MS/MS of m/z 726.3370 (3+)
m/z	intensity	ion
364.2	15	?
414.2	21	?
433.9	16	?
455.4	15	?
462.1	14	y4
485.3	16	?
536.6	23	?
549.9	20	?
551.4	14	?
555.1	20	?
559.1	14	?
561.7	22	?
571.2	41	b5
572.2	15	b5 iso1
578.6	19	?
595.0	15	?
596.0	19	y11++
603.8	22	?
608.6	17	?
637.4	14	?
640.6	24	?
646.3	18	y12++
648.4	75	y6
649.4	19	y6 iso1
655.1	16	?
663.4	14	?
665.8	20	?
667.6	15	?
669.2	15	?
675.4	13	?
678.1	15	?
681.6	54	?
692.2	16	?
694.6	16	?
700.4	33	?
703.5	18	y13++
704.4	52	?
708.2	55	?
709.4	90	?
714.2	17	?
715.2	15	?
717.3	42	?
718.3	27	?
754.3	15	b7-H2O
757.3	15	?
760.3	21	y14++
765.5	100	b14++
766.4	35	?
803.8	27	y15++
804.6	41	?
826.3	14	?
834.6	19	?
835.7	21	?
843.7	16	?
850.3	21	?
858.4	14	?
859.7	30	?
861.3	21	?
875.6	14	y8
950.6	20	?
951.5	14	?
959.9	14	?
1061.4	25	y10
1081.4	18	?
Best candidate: SQNLQSNNTEGENLGESDIK
Estimated confidence: fairly confident
Formula: C86H141N27O39; Explained intensity: 27%; Bond coverage: 9 of 19; Measured neutral mass: 2175.989 Da; Order taken from the database: S1-Q5, G11-E12, N13-L14, G15-E16, S17-K20

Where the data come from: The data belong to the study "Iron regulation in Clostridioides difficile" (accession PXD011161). Sample: Clostridioides difficile 050-P50-2011. Cells lysed by sonication in urea/thiourea/CHAPS buffer, acetone precipitation, SDS-PAGE with lanes cut into 10 slices, in-gel trypsin digestion; nanoLC (self-packed C18, 80 min acetic acid/acetonitrile gradient) on an Orbitrap Elite. enzyme=trypsin. Spectra from LTQ Orbitrap Elite, fragmentation method CID. Low-resolution MS/MS; allow 0.5 m/z on fragment masses.